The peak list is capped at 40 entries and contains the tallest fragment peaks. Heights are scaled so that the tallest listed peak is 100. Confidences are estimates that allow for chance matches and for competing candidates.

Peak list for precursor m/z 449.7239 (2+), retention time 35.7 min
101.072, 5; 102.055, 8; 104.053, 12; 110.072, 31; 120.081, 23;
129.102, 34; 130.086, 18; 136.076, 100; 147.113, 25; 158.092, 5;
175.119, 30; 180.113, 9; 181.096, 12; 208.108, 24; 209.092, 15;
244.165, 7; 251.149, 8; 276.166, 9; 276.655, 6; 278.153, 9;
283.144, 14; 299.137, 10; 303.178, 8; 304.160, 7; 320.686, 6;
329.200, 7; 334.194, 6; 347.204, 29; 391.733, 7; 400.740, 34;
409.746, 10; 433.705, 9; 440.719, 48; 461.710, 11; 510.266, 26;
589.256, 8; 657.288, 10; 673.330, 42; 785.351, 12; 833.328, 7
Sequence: QPYYATR [confident, 99%]
Chemical formula: C41H59N11O12
Theoretical neutral mass: 897.4345 Da
Cleavages seen: 5 of 6
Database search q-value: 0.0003
Protein's organism: Mus musculus
Stretches of unproven order: Q1-P2
Peak assignments: 101.072 is a1 | 136.076 is immonium Y | 158.092 is y1-NH3 | 175.119 is y1 | 208.108 is b2-H2O | 209.092 is b2-NH3 | 276.166 is y2 | 347.204 is y3 | 440.719 is prec-H2O 2+ | 510.266 is y4 | 673.330 is y5

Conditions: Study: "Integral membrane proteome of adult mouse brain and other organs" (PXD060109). The sample originates from Mus musculus. Sample conditions: genotype: wild type; material: spleen; extract: integral membrane fraction (carbonate-extracted); time: adult. Protease for the digest: trypsin.